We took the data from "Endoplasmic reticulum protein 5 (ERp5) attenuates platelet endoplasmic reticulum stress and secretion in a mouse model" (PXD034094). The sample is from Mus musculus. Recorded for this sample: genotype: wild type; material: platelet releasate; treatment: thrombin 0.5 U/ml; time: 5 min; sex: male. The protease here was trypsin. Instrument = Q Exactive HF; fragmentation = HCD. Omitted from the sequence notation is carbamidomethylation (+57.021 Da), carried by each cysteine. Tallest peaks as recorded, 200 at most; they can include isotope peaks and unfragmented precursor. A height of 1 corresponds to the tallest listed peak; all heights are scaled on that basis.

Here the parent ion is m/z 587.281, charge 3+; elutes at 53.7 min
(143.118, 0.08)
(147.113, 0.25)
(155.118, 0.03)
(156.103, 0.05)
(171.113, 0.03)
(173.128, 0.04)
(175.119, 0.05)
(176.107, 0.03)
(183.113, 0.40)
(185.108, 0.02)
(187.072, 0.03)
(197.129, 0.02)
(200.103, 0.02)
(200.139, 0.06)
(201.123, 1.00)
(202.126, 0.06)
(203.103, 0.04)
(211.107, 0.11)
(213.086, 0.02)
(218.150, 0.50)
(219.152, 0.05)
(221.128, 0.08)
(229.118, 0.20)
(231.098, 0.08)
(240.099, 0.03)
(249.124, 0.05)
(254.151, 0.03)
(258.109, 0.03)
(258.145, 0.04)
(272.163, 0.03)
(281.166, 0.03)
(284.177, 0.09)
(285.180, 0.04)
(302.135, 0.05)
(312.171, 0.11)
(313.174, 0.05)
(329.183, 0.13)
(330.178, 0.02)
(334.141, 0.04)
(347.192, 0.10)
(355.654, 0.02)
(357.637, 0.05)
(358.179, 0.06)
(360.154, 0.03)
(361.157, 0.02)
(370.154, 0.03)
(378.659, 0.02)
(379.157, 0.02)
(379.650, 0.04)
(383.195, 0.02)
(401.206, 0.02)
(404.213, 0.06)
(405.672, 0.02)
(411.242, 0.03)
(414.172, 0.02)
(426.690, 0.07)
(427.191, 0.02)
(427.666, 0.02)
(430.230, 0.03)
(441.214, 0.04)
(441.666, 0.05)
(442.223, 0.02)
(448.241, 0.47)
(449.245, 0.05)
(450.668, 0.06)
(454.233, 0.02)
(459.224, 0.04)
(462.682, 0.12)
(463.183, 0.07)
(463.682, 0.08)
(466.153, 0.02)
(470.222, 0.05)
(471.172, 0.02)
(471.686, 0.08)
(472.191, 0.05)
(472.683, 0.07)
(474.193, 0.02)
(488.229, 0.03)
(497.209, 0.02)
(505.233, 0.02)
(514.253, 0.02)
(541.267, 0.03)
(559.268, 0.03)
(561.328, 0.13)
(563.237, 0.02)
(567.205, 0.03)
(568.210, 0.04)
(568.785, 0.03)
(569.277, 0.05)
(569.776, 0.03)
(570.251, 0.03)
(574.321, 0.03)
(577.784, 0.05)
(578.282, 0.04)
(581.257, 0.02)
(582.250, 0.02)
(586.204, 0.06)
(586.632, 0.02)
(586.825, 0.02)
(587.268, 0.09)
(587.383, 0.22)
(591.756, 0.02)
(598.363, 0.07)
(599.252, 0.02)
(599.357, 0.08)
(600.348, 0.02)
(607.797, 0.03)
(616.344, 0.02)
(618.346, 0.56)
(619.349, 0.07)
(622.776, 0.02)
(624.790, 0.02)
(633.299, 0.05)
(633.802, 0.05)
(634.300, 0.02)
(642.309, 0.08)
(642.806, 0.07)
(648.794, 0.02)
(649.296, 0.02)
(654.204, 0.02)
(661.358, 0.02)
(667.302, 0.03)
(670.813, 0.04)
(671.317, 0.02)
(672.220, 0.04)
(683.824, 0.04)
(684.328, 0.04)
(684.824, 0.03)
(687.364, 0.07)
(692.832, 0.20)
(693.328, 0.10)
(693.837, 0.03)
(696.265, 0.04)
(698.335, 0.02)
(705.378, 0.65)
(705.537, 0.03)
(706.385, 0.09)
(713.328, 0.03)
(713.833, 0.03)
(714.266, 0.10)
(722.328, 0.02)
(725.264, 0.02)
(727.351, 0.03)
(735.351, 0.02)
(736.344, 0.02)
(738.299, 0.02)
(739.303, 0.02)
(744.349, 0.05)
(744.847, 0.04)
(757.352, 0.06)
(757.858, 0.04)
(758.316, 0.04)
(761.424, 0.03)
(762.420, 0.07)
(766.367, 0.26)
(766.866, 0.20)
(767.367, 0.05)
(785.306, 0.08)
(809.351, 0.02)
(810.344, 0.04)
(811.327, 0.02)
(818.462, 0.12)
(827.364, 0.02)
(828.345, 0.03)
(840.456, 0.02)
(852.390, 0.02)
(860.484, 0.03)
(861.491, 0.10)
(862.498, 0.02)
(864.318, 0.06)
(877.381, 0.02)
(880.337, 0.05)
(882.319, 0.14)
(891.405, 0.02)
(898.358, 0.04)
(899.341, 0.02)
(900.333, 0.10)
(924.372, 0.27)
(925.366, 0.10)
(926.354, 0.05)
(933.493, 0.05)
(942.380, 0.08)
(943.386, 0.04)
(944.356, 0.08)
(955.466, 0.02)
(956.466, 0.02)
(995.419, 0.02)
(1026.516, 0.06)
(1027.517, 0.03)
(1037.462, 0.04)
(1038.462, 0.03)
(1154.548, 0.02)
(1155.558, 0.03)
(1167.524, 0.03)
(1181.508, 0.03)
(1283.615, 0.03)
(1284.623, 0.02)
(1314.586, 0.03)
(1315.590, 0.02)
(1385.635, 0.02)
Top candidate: EVFTEQADLSGITEAK with a sodium ion in place of a proton (+21.982 Da) (unlocalised)
Chance of being right: 90%
Protein: Serine (or cysteine) peptidase inhibitor, clade A, member 3K (Serpina3k, A0A0R4J0I1) | Protein positions: 335-350
Assignments:
mz,ion
147.113,y1 +K
218.150,y2 +A
347.192,y3 +E
448.241,y4 +T
561.328,y5 +I
281.166,y5^2
618.346,y6 +G
705.378,y7 +S
818.462,y8 +L
955.466,y9 +D(+21.98)
1026.516,y10 +A
577.784,y11^2 +Q
1283.615,y12 +E
642.309,y12^2
692.832,y13^2 +T
766.367,y14^2 +F
229.118,b2 +EV
942.380,b8
200.139,y2-H2O
329.183,y3-H2O
430.230,y4-H2O
272.163,y5-H2O^2
687.364,y7-H2O
568.785,y11-H2O^2
569.277,y11-NH3^2
633.299,y12-H2O^2
683.824,y13-H2O^2
211.107,b2-H2O
358.179,b3-H2O
459.224,b4-H2O
924.372,b8-H2O
1037.462,b9-H2O
1181.508,b11-H2O
201.123,a2
143.118,internal-GI-CO
171.113,internal-GI
200.103,internal-QA
203.103,internal-TE-CO
213.086,internal-TE-H2O
221.128,internal-FT-CO
231.098,internal-TE
240.099,internal-EQ-H2O
249.124,internal-FT
258.109,internal-EQ
258.145,internal-LSG
302.135,internal-TEA
401.206,internal-GITE
466.153,internal-EQAD(+21.98)
202.126,a2 13C
219.152,y2 13C
449.245,y4 13C
569.776,y11-NH3^2 13C
578.282,y11^2 13C
619.349,y6 13C
633.802,y12-H2O^2 13C
634.300,y12-H2O^2 13C2
642.806,y12^2 13C
684.328,y13-H2O^2 13C
684.824,y13-H2O^2 13C2
693.328,y13^2 13C
706.385,y7 13C
766.866,y14^2 13C
767.367,y14^2 13C2
943.386,b8 13C
956.466,y9 13C
1027.517,y10 13C
1038.462,b9-H2O 13C
1284.623,y12 13C